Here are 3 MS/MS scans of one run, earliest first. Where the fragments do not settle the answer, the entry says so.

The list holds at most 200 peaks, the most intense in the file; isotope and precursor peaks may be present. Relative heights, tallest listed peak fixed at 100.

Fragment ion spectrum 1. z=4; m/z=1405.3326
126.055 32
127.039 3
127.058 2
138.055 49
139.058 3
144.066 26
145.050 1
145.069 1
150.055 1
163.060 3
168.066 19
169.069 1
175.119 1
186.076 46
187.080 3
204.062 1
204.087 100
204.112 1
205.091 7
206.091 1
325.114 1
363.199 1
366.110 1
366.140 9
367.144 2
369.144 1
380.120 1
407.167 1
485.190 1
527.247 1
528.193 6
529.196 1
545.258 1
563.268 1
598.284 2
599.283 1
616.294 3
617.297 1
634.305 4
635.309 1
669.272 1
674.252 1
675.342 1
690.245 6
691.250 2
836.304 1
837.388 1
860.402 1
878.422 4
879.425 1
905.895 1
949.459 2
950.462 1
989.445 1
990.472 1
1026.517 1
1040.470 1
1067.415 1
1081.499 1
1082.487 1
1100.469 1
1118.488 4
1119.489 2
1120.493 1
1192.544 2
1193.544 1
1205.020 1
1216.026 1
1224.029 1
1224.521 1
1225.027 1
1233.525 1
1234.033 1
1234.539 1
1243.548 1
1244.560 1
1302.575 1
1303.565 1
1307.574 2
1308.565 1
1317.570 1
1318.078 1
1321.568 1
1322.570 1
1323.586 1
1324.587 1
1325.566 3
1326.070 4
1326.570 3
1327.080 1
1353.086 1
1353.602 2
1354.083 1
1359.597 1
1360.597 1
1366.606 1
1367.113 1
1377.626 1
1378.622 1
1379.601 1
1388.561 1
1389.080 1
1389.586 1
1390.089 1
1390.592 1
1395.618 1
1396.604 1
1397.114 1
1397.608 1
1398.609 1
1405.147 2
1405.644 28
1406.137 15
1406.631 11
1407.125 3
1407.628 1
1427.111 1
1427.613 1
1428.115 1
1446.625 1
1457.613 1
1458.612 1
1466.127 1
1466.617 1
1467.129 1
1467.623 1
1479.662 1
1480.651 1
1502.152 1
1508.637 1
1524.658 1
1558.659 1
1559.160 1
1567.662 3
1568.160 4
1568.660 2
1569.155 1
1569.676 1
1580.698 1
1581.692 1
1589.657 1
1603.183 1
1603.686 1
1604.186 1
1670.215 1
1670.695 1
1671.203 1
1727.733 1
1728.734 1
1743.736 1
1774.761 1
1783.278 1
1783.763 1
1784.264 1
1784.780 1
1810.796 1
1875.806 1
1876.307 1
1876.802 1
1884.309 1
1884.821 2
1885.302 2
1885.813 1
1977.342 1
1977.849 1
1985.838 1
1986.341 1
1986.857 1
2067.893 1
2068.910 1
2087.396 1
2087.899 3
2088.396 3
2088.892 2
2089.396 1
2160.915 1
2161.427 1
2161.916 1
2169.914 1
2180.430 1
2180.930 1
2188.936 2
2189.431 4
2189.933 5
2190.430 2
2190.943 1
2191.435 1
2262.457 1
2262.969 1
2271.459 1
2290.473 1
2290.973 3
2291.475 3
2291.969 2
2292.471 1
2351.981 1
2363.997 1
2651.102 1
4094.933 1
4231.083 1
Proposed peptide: no peptide assigned

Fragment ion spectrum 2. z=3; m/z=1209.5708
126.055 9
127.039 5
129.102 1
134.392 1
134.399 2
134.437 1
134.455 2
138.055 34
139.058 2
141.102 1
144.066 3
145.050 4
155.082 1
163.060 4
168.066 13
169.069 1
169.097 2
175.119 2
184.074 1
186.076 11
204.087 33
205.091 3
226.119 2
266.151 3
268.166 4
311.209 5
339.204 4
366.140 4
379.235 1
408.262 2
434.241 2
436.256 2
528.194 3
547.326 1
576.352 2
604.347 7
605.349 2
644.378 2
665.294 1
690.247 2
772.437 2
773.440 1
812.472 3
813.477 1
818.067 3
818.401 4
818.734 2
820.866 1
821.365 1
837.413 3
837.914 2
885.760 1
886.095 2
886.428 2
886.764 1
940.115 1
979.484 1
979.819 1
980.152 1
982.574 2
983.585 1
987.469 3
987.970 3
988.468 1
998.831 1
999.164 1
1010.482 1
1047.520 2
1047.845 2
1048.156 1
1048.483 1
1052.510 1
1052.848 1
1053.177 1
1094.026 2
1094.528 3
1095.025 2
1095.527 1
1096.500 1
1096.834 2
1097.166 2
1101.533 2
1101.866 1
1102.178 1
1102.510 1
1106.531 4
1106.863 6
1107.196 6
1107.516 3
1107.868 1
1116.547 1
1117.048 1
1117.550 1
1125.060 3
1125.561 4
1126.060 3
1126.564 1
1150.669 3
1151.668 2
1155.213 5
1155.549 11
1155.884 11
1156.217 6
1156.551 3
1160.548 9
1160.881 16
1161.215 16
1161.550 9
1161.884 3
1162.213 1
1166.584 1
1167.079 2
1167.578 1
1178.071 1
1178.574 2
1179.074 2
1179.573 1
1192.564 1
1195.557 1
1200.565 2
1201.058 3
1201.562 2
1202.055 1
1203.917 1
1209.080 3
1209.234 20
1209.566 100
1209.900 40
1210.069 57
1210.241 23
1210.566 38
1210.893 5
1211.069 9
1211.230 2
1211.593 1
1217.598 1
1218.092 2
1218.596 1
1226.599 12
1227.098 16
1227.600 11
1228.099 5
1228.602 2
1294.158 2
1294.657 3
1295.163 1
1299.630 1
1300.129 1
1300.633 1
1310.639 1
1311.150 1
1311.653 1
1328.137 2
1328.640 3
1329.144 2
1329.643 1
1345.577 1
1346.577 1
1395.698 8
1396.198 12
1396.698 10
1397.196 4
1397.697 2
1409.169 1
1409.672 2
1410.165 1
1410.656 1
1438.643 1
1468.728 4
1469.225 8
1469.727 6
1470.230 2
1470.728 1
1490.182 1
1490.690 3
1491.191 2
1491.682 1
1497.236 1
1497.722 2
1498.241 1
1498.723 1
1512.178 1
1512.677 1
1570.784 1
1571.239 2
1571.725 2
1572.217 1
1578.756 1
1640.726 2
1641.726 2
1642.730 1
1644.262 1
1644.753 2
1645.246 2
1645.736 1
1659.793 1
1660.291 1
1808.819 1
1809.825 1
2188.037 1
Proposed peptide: LGPAPPAPAPLPAPPTPHN(HexNAc2Hex3Fuc1)ETQC(cam)EK isolated at M+1 (prob. 90%)
Assignments: y(5) (665.294), y(21) 2+ (1125.060), b(3) (268.166), b(4) (339.204), b(5) (436.256), b(7) (604.347), b(9) (772.437), b(11) (982.574), b(13) (1150.669), y(1)-H2O (129.102), y(21)-NH3 2+ (1116.547), a(4) (311.209), a(5) (408.262), a(7) (576.352), oxonium HexNAc fragment (138.055), oxonium HexNAc fragment (144.066), oxonium HexNAc-2H2O (168.066), oxonium HexNAc-H2O (186.076), oxonium HexNAc (204.087), oxonium HexHexNAc (366.140), oxonium Hex2HexNAc (528.194), Y1+Fuc 3+ (979.484), Y3 3+ (1052.510), Y4 3+ (1106.531), Y5 3+ (1160.548), Y0 2+ (1294.158), Y1 2+ (1395.698), Y1+Fuc 2+ (1468.728), Y2 2+ (1497.236), prec 3+ (1209.234), internal-PA-CO (141.102), internal-GP (155.082), internal-PA (169.097), internal-GPA (226.119), internal-PAP (266.151), internal-PAPL (379.235), internal-PAPPA (434.241), internal-PAPAPL (547.326), oxonium HexNAc fragment iso1 (139.058), oxonium HexNAc-2H2O iso1 (169.069), oxonium HexNAc iso1 (205.091), b(7) iso1 (605.349), b(9) iso1 (773.440), Y1+Fuc 3+ iso1 (979.819), Y1+Fuc 3+ iso2 (980.152), b(11) iso1 (983.585), Y3 3+ iso1 (1052.848), Y3 3+ iso2 (1053.177), Y4 3+ iso1 (1106.863), Y4 3+ iso2 (1107.196), y(21)-NH3 2+ iso1 (1117.048), y(21)-NH3 2+ iso2 (1117.550), y(21) 2+ iso1 (1125.561), y(21) 2+ iso2 (1126.060), y(21) 2+ iso3 (1126.564), b(13) iso1 (1151.668), Y5 3+ iso1 (1160.881), Y5 3+ iso2 (1161.215), Y5 3+ iso3 (1161.550), prec 3+ iso1 (1209.566), prec 3+ iso2 (1209.900), prec 3+ iso3 (1210.241), Y0 2+ iso1 (1294.657), Y0 2+ iso2 (1295.163), Y1 2+ iso1 (1396.198), Y1 2+ iso2 (1396.698), Y1 2+ iso3 (1397.196), Y1+Fuc 2+ iso1 (1469.225), Y1+Fuc 2+ iso2 (1469.727), Y1+Fuc 2+ iso3 (1470.230)

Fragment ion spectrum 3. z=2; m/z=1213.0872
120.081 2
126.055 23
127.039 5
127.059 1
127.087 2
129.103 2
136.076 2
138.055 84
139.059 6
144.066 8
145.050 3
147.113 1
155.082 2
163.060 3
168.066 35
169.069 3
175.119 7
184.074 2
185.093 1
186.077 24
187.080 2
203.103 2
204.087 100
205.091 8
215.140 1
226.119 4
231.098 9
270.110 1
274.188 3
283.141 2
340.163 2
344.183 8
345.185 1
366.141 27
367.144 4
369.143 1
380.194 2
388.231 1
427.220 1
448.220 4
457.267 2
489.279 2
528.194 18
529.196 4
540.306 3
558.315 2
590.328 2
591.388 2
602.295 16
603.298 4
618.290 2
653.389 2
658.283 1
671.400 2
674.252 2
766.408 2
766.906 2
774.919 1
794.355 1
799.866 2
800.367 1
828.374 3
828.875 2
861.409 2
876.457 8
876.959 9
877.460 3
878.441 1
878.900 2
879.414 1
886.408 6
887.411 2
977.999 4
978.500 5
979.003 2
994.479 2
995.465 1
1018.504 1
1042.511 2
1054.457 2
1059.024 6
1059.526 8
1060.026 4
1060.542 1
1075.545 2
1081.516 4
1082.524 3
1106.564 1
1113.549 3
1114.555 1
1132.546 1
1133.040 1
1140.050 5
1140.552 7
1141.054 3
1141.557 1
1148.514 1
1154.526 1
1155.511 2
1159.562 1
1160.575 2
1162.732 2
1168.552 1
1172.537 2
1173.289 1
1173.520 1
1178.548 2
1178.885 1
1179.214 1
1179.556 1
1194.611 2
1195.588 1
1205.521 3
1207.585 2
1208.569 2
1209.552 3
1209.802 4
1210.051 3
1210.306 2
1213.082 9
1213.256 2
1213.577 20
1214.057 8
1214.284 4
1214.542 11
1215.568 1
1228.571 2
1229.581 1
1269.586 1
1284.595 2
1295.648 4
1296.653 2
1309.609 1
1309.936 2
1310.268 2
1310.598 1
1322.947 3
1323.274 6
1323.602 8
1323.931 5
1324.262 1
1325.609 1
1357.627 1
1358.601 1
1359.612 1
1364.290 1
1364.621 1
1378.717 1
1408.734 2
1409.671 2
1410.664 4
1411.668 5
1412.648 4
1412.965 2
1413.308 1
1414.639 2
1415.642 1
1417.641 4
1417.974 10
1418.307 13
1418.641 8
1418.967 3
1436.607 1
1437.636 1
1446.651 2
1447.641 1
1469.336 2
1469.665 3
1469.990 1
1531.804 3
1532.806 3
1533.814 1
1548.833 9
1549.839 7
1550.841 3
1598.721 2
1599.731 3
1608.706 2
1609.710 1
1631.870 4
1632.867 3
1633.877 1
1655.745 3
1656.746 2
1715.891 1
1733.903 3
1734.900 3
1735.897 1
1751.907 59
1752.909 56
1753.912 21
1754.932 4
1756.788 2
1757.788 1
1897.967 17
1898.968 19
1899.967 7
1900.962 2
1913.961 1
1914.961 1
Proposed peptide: TEIITLSSNTTNVR with an N-glycan of about 876 Da, composition not settled (prob. 90%)
Assignments: y(1) (175.119), y(2) (274.188), y(4) (489.279), y(5) (590.328), b(2) (231.098), b(3) (344.183), b(4) (457.267), b(5) (558.315), b(6) (671.400), y(8)-NH3 (861.409), y(10)-NH3 (1075.545), b(5)-H2O (540.306), b(6)-H2O (653.389), a(2) (203.103), oxonium HexNAc fragment (138.055), oxonium HexNAc fragment (144.066), oxonium HexNAc-2H2O (168.066), oxonium HexNAc-H2O (186.077), oxonium HexNAc (204.087), oxonium HexHexNAc (366.141), oxonium Hex2HexNAc (528.194), Y1 2+ (876.457), Y2 2+ (977.999), Y3 2+ (1059.024), Y4 2+ (1140.050), Y0 (1548.833), Y1 (1751.907), Y1+Fuc (1897.967), prec 2+ (1213.082), internal-IT (215.140), oxonium HexNAc fragment iso1 (139.059), oxonium HexNAc-2H2O iso1 (169.069), oxonium HexNAc-H2O iso1 (187.080), oxonium HexNAc iso1 (205.091), b(3) iso1 (345.185), oxonium HexHexNAc iso1 (367.144), oxonium Hex2HexNAc iso1 (529.196), Y1 2+ iso1 (876.959), Y1 2+ iso2 (877.460), Y2 2+ iso1 (978.500), Y2 2+ iso2 (979.003), Y3 2+ iso1 (1059.526), Y3 2+ iso2 (1060.026), Y4 2+ iso1 (1140.552), Y4 2+ iso2 (1141.054), Y4 2+ iso3 (1141.557), prec 2+ iso1 (1213.577), Y0 iso1 (1549.839), Y0 iso2 (1550.841), Y1 iso1 (1752.909), Y1 iso2 (1753.912), Y1+Fuc iso1 (1898.968), Y1+Fuc iso2 (1899.967), Y1+Fuc iso3 (1900.962)

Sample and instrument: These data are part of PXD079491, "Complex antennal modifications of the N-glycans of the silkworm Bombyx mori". The sample analysed here came from Bombyx mori. The study characterises the N-glycome and N-glycoproteome of the silkworm Bombyx mori larvae and pupae, including virus-susceptible and virus-resistant strains, and finds glucuronylated and phosphorylcholine-modified glycans. The deposited run is a HILIC-enriched tryptic glycopeptide sample used to identify which proteins carry these glycans. Protease for the digest: trypsin. Peptides were fragmented with HCD and the spectra were recorded on Q Exactive HF.